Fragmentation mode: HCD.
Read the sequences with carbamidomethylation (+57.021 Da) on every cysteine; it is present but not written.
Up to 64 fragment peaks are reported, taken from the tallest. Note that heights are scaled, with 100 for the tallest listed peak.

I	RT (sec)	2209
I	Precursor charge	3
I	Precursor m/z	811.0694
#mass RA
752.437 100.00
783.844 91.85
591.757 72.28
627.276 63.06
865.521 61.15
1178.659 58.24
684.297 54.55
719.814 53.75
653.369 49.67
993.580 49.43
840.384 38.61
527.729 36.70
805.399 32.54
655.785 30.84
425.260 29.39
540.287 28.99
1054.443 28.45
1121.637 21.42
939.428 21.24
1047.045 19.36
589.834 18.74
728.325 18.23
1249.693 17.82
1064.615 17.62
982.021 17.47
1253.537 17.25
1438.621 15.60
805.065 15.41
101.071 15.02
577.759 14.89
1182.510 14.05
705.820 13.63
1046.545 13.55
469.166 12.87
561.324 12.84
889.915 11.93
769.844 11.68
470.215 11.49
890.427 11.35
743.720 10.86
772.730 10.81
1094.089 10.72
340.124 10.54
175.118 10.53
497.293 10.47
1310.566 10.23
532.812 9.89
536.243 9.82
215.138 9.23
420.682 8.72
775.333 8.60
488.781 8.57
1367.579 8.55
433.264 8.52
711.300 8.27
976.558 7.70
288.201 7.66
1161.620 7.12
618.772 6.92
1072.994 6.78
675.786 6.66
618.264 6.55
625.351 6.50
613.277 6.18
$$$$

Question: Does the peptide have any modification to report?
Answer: The answer is no.

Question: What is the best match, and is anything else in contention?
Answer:
1) DSHEGRSAVDQAGGAQIVIDHLR (confidence 99%)

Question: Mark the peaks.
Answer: {"imm(Q)": 101.071, "y1": 175.118, "y2": 288.201, "b3": 340.124, "b8^2": 420.682, "y3": 425.260, "y7^2": 433.264, "b4": 469.166, "b9^2": 470.215, "y8-NH3^2": 488.781, "y8^2": 497.293, "b10^2": 527.729, "y9^2": 532.812, "y4": 540.287, "y10^2": 561.324, "y11^2": 589.834, "b11^2": 591.757, "b12-H2O^2": 618.264, "y12^2": 625.351, "b12^2": 627.276, "y5": 653.369, "b13^2": 655.785, "b14-NH3^2": 675.786, "b14^2": 684.297, "b15-NH3^2": 711.300, "b15^2": 719.814, "y21^3": 743.720, "y6": 752.437, "y22^3": 772.730, "b16-NH3^2": 775.333, "b16^2": 783.844, "parent-H2O^3": 805.065, "parent-NH3^3": 805.399, "b17^2": 840.384, "y7": 865.521, "b18^2": 889.915, "b9": 939.428, "y8-NH3": 976.558, "y19^2": 982.021, "y8": 993.580, "y20^2": 1046.545, "y20^2 iso1": 1047.045, "b10": 1054.443, "y9": 1064.615, "y10": 1121.637, "y11": 1178.659, "b11": 1182.510, "y12": 1249.693, "b12": 1253.537, "b13": 1310.566, "b14": 1367.579, "b15": 1438.621}